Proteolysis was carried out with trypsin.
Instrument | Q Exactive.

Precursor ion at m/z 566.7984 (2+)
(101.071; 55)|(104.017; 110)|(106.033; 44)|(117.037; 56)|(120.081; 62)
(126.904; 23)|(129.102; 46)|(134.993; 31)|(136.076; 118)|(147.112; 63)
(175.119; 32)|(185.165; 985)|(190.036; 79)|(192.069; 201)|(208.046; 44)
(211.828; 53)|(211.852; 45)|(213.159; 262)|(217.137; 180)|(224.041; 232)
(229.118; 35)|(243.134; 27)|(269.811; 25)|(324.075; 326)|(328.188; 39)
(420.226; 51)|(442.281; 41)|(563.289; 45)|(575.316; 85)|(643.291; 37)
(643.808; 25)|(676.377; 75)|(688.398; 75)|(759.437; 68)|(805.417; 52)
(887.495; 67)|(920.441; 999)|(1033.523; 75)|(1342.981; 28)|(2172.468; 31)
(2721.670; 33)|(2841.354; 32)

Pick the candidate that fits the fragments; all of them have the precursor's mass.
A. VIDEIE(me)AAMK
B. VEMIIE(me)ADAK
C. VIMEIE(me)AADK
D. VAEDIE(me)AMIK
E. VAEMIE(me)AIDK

Final answer: A, VIDEIE(me)AAMK.

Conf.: strong
Explained peaks:
y8 920.441
a2 185.165
b2 213.159
y9 1033.523
y6 676.377
y1 147.112
y7 805.417
y4 420.226
y1-H2O 129.102
y5 563.289
b3 328.188
internal ID 229.118
internal EI 243.134